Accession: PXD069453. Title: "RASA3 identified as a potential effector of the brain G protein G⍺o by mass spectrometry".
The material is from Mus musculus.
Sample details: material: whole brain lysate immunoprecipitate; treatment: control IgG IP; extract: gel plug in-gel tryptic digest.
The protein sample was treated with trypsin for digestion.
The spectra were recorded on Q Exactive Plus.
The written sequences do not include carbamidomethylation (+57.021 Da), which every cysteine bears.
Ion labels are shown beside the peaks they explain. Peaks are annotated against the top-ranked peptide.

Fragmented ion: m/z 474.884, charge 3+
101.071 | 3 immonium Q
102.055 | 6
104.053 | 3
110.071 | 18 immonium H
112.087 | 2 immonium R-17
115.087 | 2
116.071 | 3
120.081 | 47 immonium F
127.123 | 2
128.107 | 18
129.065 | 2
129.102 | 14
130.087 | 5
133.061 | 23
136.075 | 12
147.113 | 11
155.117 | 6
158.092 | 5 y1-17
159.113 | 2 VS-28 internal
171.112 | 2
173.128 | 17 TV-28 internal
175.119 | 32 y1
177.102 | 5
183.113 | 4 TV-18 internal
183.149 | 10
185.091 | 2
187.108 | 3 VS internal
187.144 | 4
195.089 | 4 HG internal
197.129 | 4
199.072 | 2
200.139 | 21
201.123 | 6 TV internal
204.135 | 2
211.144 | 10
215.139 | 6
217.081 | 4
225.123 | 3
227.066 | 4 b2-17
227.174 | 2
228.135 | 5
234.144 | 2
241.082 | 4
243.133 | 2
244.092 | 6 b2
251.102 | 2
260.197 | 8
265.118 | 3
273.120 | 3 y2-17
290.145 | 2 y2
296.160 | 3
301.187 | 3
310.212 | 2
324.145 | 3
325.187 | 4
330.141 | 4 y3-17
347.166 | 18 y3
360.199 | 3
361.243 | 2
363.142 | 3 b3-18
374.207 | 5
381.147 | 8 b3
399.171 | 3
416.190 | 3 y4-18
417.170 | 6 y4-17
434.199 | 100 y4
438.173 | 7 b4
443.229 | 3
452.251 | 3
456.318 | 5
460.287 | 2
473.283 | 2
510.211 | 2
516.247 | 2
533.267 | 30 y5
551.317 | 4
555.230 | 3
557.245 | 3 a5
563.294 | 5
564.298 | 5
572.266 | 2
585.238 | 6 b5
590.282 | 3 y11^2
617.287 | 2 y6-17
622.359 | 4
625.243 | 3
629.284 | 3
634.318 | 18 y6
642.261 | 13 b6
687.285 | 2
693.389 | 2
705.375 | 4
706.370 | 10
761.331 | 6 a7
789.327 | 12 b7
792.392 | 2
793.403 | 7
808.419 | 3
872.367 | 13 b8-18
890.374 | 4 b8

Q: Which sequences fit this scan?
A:
#1 DQHGFGFTVSGDR (99%)